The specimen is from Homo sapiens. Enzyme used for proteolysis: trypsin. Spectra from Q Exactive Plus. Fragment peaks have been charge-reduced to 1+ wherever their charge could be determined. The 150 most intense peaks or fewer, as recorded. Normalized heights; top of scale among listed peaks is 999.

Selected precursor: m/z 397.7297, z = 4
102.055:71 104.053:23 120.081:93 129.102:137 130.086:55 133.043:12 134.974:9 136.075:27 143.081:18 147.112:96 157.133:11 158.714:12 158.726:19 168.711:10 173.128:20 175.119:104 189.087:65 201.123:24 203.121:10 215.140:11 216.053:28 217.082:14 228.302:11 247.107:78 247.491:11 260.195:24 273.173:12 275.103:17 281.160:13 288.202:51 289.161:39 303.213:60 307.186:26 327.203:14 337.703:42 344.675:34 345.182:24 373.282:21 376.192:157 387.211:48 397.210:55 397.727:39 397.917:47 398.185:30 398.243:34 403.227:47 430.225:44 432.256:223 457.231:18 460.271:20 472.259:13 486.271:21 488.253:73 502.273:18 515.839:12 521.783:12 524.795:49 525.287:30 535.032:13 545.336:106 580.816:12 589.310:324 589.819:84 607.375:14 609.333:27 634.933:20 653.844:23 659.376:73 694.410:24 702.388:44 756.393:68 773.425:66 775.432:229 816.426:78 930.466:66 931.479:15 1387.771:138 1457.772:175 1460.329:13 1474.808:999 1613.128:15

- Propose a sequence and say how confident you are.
  ISTRPFLNNIEKR, 99%

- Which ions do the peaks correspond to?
  102.055 → imm(E)
120.081 → imm(F)
173.128 → a(2)
175.119 → y(1)
189.087 → int(ST)
201.123 → b(2)
273.173 → y(4)++
303.213 → y(2)
387.211 → y(6)++
397.727 → prec++++
432.256 → y(3)
502.273 → int(TRPF)
545.336 → y(4)
659.376 → y(5)
702.388 → b(6)
756.393 → y(6)-NH3
773.425 → y(6)
1387.771 → y(11)
1457.772 → y(12)-NH3
1474.808 → y(12)

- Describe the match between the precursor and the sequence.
  Against the calculated m/z of 397.7296, the error is +0.3 ppm.

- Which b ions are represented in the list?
  b2 and b6.